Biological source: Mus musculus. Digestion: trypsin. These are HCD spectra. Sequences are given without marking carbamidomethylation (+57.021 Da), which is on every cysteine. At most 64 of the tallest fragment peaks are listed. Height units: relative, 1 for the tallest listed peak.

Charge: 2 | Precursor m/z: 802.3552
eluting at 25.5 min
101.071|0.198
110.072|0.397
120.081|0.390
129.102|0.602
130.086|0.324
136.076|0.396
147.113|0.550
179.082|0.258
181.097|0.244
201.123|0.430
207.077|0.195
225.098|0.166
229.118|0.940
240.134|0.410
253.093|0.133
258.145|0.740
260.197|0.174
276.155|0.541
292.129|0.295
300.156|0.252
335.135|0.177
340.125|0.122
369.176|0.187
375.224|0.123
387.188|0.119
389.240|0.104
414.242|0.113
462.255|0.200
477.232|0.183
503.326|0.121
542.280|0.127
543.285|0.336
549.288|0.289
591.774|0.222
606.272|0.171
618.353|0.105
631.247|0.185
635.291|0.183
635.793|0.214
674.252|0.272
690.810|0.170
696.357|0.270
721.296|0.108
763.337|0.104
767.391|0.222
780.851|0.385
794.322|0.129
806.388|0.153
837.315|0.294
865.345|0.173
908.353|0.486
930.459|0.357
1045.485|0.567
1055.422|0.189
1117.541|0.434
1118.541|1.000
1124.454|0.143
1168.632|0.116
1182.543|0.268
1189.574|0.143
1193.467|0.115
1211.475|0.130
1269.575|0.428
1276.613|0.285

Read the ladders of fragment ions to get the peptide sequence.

For the precursor at m/z 802.3552 in charge state 2+, the neutral mass is 1602.696 Da.

y-ion ladder, read starting at the C-terminus, from H2O plus a proton (19.018):
y1 147.113: +128.095 = K
y2 276.155: +129.042 = E
y3 375.224: +99.069 = V
y4 462.255: +87.031 = S
y5 549.288: +87.033 = S
y6 696.357: +147.069 = F
y7 767.391: +71.034 = A
y8 930.459: +163.068 = Y
y9 1045.485: +115.026 = D
y10 1182.543: +137.058 = H
y11 1269.575: +87.032 = S
Mass difference, last y ion to MH+: 334.13 = a stretch of undetermined residues

b ladder, starting at 1.007 for a proton, read from the N-terminus:
b1 207.077: +206.070 = Y with the terminal +43.01
b2 335.135: +128.058 = Q
b ion 674.252: +339.117 = a stretch of undetermined residues
b ion 837.315: +163.063 = Y
b ion 908.353: +71.038 = A
b ion 1055.422: +147.069 = F

With a calculated mass of 1602.695 Da, (+43.01)-YQSHDYAFSSVEK is the matched peptide.

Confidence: probable
Ions assigned:
  101.071 imm Q
  110.072 imm H
  120.081 imm F
  129.102 y(1)-H2O
  130.086 y(1)-NH3
  136.076 imm Y
  147.113 y(1)
  179.082 a(1)
  201.123 int. VE-CO
  207.077 b(1)
  225.098 int. SH
  229.118 int. VE
  253.093 int. HD
  258.145 y(2)-H2O
  276.155 y(2)
  335.135 b(2)
  340.125 int. SHD
  375.224 y(3)
  462.255 y(4)
  549.288 y(5)
  591.774 y(10)^2+
  635.291 y(11)^2+
  635.793 y(11)^2+ M+1
  674.252 b(5)
  690.810 y(12)-NH3^2+
  696.357 y(6)
  767.391 y(7)
  837.315 b(6)
  908.353 b(7)
  930.459 y(8)
  1045.485 y(9)
  1055.422 b(8)
  1182.543 y(10)
  1211.475 b(10)-H2O
  1269.575 y(11)